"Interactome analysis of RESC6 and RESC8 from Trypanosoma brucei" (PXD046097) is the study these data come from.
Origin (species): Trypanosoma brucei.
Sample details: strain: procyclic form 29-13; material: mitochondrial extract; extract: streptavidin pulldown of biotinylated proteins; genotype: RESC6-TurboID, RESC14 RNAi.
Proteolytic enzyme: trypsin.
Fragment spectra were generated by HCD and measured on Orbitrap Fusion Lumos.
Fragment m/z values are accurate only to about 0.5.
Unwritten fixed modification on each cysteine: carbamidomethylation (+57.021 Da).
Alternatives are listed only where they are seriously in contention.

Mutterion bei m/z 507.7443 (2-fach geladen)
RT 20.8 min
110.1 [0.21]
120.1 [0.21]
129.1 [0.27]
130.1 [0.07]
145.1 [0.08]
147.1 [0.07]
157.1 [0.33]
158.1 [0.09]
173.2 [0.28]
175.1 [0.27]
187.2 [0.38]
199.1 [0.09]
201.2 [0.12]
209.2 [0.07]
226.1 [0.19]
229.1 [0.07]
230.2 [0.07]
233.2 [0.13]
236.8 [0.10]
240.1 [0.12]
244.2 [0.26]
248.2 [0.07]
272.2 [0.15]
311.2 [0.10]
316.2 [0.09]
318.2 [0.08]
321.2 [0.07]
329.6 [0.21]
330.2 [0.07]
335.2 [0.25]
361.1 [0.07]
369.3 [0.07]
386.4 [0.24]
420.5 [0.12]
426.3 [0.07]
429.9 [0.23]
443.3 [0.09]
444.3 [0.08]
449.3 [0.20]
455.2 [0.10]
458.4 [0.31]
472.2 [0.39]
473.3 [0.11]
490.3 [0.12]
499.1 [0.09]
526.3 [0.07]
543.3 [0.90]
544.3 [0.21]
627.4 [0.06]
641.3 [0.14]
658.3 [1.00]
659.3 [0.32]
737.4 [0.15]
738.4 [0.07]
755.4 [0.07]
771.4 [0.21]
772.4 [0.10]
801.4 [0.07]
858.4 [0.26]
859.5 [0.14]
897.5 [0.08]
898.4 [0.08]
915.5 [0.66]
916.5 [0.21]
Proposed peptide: VGSLDAHCR [99%]
Modified residues: only the fixed ones | Elemental formula: C40H67N15O14S | Mass error: +2.7 ppm | Matched intensity: 63% | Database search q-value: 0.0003 | From protein: Uncharacterized protein (Tb08.26E13.370, Q57X13) | Protein's organism: Trypanosoma brucei | Neutral mass: 1013.474 Da | Stretches of unproven order: A6-H7
Peak annotations: y1 (175.1), y2 (335.2), y4(2+) (272.2), y5 (658.3), y6 (771.4), y6(2+) (386.4), y7 (858.4), y7(2+) (429.9), y8 (915.5), y8(2+) (458.4), b2 (157.1), b3 (244.2), y2-NH3 (318.2), y3-NH3 (455.2), y5-NH3 (641.3), y8-H2O (897.5), y8-NH3 (898.4), b3-H2O (226.1), a2 (129.1), y3 or b5 (472.2), y4 or b6 (543.3), imm H (110.1), y5 isotope (659.3), y6 isotope (772.4), y7 isotope (859.5), y8 isotope (916.5)